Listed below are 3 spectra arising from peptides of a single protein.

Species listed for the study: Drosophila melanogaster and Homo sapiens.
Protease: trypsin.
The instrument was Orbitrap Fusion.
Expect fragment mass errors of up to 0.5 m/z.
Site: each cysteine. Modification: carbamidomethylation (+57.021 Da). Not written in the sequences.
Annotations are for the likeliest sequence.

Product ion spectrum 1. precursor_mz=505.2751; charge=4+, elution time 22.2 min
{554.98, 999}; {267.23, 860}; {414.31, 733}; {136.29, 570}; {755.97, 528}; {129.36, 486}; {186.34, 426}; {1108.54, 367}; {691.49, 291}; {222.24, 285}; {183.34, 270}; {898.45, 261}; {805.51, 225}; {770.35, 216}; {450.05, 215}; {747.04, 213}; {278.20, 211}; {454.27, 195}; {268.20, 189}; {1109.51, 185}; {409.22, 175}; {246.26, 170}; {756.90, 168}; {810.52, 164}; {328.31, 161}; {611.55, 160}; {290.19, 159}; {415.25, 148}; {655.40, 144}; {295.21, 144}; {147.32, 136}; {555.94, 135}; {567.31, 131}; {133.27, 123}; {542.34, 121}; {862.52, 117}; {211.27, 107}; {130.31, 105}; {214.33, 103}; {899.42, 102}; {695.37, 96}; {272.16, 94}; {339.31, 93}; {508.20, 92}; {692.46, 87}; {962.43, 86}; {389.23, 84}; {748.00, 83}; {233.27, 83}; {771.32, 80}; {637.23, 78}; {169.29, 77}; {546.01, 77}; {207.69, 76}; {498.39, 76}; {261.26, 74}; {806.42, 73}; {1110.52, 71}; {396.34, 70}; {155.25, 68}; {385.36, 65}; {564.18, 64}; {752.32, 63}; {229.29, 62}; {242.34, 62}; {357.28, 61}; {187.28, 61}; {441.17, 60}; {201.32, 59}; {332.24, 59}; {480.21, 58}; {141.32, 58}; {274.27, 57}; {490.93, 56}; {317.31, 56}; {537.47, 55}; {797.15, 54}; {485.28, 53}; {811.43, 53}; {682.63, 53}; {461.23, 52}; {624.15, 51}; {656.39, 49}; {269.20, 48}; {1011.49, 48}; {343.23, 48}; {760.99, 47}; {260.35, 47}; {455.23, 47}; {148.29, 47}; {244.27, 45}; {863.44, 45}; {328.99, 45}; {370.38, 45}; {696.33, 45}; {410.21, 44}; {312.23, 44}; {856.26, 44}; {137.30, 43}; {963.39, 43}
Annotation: 554.98 -> y10 2+ | 267.23 -> a2 | 414.31 -> y4 | 136.29 -> imm. Y | 755.97 -> y13 2+ | 1108.54 -> y10 | 691.49 -> y12 2+ | 898.45 -> y8 | 805.51 -> y14 2+ | 770.35 -> y7 | 450.05 -> y8 2+ | 1109.51 -> y10 M+1 | 409.22 -> b3 | 328.31 -> y6 2+ | 611.55 -> y11 2+ | 415.25 -> y4 M+1 | 655.40 -> y6 | 295.21 -> b2 | 542.34 -> y5 | 862.52 -> y15 2+ | 899.42 -> y8 M+1 | 508.20 -> b4 | 771.32 -> y7 M+1 | 637.23 -> b5 | 317.31 -> y3 | 797.15 -> b6 | 656.39 -> y6 M+1 | 1011.49 -> y9 | 410.21 -> b3 M+1
Assignment: MYNVECIPIKDIKPGLK
Estimated confidence: very strong

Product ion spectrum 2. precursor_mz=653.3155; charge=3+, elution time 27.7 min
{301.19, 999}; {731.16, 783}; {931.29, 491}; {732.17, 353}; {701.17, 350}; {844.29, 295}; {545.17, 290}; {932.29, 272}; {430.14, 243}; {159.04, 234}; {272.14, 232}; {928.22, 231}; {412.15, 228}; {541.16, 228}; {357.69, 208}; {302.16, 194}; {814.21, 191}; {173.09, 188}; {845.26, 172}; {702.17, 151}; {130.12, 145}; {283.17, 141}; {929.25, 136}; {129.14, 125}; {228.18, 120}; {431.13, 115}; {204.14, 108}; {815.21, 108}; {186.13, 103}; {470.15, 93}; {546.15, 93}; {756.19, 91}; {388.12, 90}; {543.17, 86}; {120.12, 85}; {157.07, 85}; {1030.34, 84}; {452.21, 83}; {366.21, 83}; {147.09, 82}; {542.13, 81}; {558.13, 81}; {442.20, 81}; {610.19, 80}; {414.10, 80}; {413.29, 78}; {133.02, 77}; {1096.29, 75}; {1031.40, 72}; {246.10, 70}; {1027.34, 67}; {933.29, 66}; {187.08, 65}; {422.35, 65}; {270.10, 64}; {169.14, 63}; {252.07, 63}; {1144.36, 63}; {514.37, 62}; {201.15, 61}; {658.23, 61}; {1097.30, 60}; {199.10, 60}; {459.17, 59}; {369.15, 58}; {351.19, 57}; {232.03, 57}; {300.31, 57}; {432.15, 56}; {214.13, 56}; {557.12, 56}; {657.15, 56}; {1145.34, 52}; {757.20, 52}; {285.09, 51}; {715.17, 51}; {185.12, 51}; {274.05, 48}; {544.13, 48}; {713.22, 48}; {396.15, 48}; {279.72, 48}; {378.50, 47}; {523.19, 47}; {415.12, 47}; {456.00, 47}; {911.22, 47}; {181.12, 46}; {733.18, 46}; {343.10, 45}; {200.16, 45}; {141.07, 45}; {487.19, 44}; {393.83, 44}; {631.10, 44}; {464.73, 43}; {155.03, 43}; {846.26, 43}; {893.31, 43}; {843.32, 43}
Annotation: 301.19 -> y3 | 731.16 -> y6 | 931.29 -> y8 | 732.17 -> y6 M+1 | 701.17 -> b7 | 844.29 -> y7 | 545.17 -> y5 | 932.29 -> y8 M+1 | 430.14 -> y4 | 159.04 -> imm. W | 272.14 -> b3 | 928.22 -> b9 | 412.15 -> y4-H2O | 541.16 -> b6 | 814.21 -> b8 | 845.26 -> y7 M+1 | 702.17 -> b7 M+1 | 929.25 -> b9 M+1 | 204.14 -> y2 | 815.21 -> b8 M+1 | 470.15 -> b5 | 546.15 -> y5 M+1 | 157.07 -> b2 | 1030.34 -> y9 | 452.21 -> b5-H2O | 366.21 -> y6 2+ | 147.09 -> y1 | 542.13 -> b6 M+1 | 558.13 -> b11 2+ | 442.20 -> a5 | 413.29 -> y4-H2O M+1 | 1027.34 -> b10 | 1144.36 -> y10 | 369.15 -> b4 | 1145.34 -> y10 M+1 | 713.22 -> y6-H2O | 523.19 -> b6-H2O
Assignment: VGDPTACINVSIWDEPGK
Estimated confidence: very strong

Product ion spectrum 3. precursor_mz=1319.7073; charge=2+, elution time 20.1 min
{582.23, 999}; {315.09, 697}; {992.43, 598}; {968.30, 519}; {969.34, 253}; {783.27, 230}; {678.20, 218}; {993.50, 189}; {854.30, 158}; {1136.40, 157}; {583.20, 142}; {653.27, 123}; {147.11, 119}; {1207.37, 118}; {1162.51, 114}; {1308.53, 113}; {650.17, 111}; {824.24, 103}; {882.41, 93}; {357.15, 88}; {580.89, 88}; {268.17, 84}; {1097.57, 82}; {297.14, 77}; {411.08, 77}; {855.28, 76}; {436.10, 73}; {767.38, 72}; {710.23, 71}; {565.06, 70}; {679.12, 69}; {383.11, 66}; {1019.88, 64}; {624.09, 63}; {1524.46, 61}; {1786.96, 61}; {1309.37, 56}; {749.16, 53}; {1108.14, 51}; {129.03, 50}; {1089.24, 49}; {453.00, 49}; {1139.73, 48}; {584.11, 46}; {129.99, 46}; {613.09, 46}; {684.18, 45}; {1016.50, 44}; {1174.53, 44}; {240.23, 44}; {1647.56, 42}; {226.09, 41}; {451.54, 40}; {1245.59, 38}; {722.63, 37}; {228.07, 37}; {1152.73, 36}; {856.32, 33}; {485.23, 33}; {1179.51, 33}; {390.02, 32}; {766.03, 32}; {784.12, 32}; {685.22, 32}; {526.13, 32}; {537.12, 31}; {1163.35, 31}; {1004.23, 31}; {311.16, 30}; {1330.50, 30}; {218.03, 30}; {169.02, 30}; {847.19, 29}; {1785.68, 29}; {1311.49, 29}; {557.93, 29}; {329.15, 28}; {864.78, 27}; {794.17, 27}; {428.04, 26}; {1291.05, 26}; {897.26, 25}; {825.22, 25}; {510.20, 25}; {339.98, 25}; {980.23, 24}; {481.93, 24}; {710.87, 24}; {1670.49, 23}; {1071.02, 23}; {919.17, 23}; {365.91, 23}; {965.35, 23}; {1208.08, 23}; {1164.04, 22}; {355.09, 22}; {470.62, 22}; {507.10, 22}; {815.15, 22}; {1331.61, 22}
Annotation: 582.23 -> y6 | 315.09 -> y3 | 992.43 -> y12 | 968.30 -> b9 | 969.34 -> b9 M+1 | 783.27 -> b7 | 993.50 -> y12 M+1 | 854.30 -> b8 | 1136.40 -> b11 | 583.20 -> y6 M+1 | 653.27 -> y7 | 147.11 -> y1 | 1207.37 -> b12 | 1162.51 -> y14 | 1308.53 -> b13 | 824.24 -> y10 | 357.15 -> b3 | 297.14 -> y3-H2O | 411.08 -> y4-NH3 | 855.28 -> b8 M+1 | 767.38 -> y9 | 710.23 -> y8 | 1309.37 -> b13 M+1 | 613.09 -> b5 | 684.18 -> b6 | 228.07 -> b2 | 1179.51 -> a12 | 784.12 -> b7 M+1 | 1163.35 -> y14 M+1 | 218.03 -> y2 | 329.15 -> a3 | 428.04 -> y4 | 825.22 -> y10 M+1 | 339.98 -> b3-NH3
Assignment: RAEQQAVANPAATPAGLPAGGGAPGLPAK
Estimated confidence: very strong

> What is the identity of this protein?
SOSS complex subunit B homolog (CG5181, Q9VM17, Drosophila melanogaster).

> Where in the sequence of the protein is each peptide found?
MYNVECIPIKDIKPGLK (1-17), VGDPTACINVSIWDEPGK (45-62), RAEQQAVANPAATPAGLPAGGGAPGLPAK (115-143).

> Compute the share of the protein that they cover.
In residues: 64 of 204, or 31%.